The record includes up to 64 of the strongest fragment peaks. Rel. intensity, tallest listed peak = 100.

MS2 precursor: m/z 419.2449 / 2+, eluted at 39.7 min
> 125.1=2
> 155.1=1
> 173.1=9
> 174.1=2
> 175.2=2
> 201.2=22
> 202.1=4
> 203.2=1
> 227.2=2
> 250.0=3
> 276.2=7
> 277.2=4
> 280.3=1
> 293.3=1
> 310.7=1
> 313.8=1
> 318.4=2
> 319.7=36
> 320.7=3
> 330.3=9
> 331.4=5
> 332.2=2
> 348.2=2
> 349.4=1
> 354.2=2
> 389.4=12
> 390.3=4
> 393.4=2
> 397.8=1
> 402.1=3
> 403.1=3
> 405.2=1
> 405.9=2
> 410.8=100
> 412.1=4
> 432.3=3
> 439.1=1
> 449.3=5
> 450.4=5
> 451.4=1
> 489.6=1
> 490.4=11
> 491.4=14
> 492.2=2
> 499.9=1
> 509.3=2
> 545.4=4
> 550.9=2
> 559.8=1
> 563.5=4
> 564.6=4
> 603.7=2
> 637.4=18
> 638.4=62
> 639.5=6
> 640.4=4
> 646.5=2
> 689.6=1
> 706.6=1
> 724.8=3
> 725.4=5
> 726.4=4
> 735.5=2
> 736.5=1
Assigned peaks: 276.2 y2, 389.4 y3, 490.4 y4, 637.4 y5, 201.2 b2, 348.2 b3, 449.3 b4, 330.3 b3-H2O, 173.1 a2, 390.3 y3+i
Proposed sequence: LSFTITR (confidence 0.98)
Molecular formula: C38H64N10O11
Monoisotopic mass: 836.4756 Da
Intensity explained: 23%
Cleavages seen: 4 of 6
Measured neutral mass: 836.475 Da

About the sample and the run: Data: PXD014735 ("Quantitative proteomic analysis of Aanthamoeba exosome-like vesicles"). The analysed material came from Acanthamoeba castellanii. The proteins had been digested by trypsin. Setup: LTQ Orbitrap, CID. Fragment tolerance: 0.5 m/z.